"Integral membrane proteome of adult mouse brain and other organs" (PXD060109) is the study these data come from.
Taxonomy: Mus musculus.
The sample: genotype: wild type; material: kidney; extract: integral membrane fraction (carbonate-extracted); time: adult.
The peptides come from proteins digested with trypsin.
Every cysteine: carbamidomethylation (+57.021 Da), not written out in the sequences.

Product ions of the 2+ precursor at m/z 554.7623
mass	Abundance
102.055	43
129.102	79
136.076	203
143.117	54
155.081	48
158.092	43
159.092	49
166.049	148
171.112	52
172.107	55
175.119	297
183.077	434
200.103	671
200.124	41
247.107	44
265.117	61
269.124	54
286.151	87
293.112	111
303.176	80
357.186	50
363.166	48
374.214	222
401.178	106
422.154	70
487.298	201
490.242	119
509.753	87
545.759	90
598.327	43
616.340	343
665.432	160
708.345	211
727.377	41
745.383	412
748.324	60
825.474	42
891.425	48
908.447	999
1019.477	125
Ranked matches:
- ERDPSYWR, secure, 99%
Chemical formula: C49H69N15O15 | Calculated monoisotopic mass: 1107.5098 Da | Error: +0.3 ppm | Matched intensity: 22% | Bond coverage: 5 of 7 | Order not shown by the fragments: P4-Y6
Interpreted peaks: [(175.119, "y1"), (708.345, "y5"), (136.076, "imm(Y)"), (490.242, "y7++"), (401.178, "b3"), (545.759, "parent-H2O++"), (286.151, "b2"), (748.324, "b6"), (269.124, "b2-NH3"), (159.092, "imm(W)"), (158.092, "y1-NH3"), (102.055, "a1")]
Another precursor seems to contribute: AQYEEIAQR (2+, m/z 554.28): b2 200.103, y2 303.176, b3 363.166, y3 374.214, y4 487.298, y5 616.340, y6 745.383, y7 908.447